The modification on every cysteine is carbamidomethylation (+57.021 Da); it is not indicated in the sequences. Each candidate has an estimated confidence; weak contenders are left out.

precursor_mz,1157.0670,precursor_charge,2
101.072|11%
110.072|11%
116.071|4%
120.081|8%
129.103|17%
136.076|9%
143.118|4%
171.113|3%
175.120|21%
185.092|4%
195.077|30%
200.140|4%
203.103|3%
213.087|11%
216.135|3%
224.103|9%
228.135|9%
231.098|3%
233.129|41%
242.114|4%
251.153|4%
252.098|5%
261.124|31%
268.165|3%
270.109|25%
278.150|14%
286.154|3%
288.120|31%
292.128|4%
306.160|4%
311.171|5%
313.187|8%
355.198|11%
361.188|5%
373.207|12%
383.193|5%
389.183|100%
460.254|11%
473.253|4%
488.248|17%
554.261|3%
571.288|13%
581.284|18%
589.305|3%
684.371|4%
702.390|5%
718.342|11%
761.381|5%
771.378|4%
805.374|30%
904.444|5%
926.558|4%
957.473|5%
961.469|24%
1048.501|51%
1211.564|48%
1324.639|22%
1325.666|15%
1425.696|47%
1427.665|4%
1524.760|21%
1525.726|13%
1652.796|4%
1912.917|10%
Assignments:
mz,ion
101.072,Q immonium
110.072,H immonium
120.081,F immonium
136.076,Y immonium
143.118,int. GL-CO
171.113,int. GL
175.120,y1
200.140,int. QV-CO
203.103,a2
213.087,b2-H2O
228.135,int. QV
231.098,b2
233.129,int. PY-CO
261.124,int. PY
268.165,int. GLP
270.109,b3-H2O
288.120,b3
292.128,int. YQ
306.160,y2
383.193,b4-H2O
389.183,int. PYQ
488.248,int. PYQV
581.284,y5
718.342,y6
771.378,b7-H2O
805.374,y7
904.444,y8
961.469,y9
1048.501,y10
1211.564,y11
1324.639,y12
1425.696,y13
1524.760,y14
1652.796,y15
1912.917,y17
Peptide: ETGLPYQVTLYSGVSHGFAMR - confident
Theoretical neutral mass: 2312.1260 Da
Matched intensity: 74%
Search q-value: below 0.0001
Protein match: Dienelactone hydrolase (NCU07127, Q7S6C5)
Position in protein: 185-205
Species: Neurospora crassa
Measured neutral mass: 2312.119 Da

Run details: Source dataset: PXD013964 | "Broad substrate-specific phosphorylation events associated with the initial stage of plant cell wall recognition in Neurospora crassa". organism=Neurospora crassa. Sample conditions: strain: FGSC 2489; genotype: wild type; medium: Vogel's salts, pre-grown on 2% sucrose; treatment: cellobiose; dose: 0.5%; time: 2 minute. The sample was digested using trypsin. Mass spectrometer used: Q Exactive.